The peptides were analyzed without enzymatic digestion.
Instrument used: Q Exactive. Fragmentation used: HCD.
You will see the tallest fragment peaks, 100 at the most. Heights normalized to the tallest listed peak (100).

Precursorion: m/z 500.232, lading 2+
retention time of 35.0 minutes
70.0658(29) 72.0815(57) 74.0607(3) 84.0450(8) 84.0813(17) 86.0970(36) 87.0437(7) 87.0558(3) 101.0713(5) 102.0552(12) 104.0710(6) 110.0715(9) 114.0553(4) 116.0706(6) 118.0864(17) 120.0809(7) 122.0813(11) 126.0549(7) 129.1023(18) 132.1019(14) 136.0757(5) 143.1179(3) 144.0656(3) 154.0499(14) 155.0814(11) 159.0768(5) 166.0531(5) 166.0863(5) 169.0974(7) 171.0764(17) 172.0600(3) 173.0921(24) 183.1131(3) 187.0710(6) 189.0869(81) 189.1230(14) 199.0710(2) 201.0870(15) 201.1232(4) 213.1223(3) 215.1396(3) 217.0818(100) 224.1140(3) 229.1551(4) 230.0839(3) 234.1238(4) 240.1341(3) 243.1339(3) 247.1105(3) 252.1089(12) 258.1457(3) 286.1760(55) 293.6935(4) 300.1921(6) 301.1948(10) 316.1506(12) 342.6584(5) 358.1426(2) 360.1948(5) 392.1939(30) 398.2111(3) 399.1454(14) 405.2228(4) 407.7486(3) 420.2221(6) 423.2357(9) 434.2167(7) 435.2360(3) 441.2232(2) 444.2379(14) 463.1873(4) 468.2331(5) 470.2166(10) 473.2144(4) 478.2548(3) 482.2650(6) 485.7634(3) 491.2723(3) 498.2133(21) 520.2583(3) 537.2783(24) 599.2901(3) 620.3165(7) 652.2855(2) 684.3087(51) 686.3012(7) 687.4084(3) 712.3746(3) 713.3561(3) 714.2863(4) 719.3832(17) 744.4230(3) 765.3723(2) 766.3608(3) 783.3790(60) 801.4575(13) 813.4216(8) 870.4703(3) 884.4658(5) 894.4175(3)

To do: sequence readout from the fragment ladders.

For the precursor at m/z 500.232 in charge state 2+, the neutral mass is 998.449 Da.

Series: y; read from: C-terminus; start: water plus a proton (19.018):
y1 132.1019: +113.0841 = L/I
y2 189.1230: +57.0211 = G
y3 286.1760: +97.0530 = P
y4 423.2357: +137.0597 = H
y5 537.2783: +114.0426 = N
y6 684.3087: +147.0304 = M(+15.99)
y7 783.3790: +99.0703 = V
Beyond the last y ion, up to the whole peptide (MH+): 216.08 = maybe C + L/I, or D + T, or E + S; order not shown

Starting from a proton (1.007), the b series reads from the N-terminus:
b2 217.0818: +216.0745 = maybe C + L/I, or D + T, or E + S; order not shown
b3 316.1506: +99.0688 = V
b4 463.1873: +147.0367 = M(+15.99)
b6 714.2863: +251.0990 = maybe H + N; order not shown
Spacing between the final b ion and MH+ minus water: 267.16 = residues left unassigned

The steps fix [216.0745 Da]VM(ox)NHPGL, where a mass stands for residues that they leave open. I and L are not distinguished.

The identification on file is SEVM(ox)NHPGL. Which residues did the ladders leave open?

216.0745 Da is SE, whose residues add up to 216.075.
The whole peptide comes to 998.449 Da, against 998.449 measured.

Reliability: 0.99
Peaks accounted for:
70.07 → P immonium
72.08 → V immonium
84.05 → E-H2O immonium
86.10 → L/I immonium
87.06 → N immonium
102.06 → E immonium
110.07 → H immonium
132.10 → y1
155.08 → internal PG
189.09 → a2
189.12 → y2
199.07 → b2-H2O
217.08 → b2
224.11 → internal NH-CO
247.11 → internal VM(ox)
252.11 → internal NH
286.18 → y3
316.15 → b3
342.66 → y6++
360.19 → y7-CH4SO++
392.19 → y7++
399.15 → internal M(ox)NH
405.22 → y4-H2O
423.24 → y4
463.19 → b4
468.23 → p-CH4SO++
498.21 → internal VM(ox)NH
537.28 → y5
620.32 → y6-CH4SO
684.31 → y6
714.29 → b6
719.38 → y7-CH4SO
766.36 → y7-NH3
783.38 → y7
894.42 → y8-H2O